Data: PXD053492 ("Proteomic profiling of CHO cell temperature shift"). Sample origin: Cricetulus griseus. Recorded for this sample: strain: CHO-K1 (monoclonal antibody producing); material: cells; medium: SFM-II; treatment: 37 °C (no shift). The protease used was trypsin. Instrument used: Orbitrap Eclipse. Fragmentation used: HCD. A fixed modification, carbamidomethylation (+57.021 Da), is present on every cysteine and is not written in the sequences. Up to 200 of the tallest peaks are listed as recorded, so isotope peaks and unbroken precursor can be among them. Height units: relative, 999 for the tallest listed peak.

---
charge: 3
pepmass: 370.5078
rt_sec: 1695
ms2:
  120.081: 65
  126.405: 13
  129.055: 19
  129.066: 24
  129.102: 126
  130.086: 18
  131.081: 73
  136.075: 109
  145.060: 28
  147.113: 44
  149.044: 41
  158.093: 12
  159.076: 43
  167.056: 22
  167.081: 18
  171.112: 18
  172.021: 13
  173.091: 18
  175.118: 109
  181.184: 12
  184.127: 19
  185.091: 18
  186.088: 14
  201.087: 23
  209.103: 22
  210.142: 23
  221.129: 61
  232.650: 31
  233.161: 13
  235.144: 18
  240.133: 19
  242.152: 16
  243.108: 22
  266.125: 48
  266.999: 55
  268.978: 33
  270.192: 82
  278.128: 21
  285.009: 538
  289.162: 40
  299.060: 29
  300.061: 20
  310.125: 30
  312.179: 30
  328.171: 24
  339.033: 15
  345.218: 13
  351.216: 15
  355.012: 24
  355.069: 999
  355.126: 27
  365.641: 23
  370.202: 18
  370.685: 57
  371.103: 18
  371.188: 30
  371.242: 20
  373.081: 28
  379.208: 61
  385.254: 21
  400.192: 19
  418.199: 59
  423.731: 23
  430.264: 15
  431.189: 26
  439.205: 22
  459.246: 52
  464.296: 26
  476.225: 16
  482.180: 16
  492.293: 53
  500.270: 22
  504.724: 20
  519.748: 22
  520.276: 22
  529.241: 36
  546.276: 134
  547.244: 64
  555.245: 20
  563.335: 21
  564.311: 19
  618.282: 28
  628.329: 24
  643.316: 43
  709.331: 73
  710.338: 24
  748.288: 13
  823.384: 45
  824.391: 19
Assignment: ASGANYSFHR
Est. probability: 99%
Formula: C48H68N16O15
Theoretical neutral mass: 1108.5050 Da
Error: -3.1 ppm
Intensity explained: 17%
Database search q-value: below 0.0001
Peak annotations:
120.081: imm. F
131.081: a2
136.075: imm. Y
158.093: y1-NH3
159.076: b2
175.118: y1
312.179: y2
439.205: y7-NH3²⁺
459.246: y3
476.225: y8²⁺
546.276: y4
823.384: y6
824.391: y6 13C
Likely co-fragmented peptide: AHGLLAEENR (3+, m/z 370.53): b2 209.103, b3 266.125, y2 289.162, b4 379.208, b5 492.293, y4 547.244, y5 618.282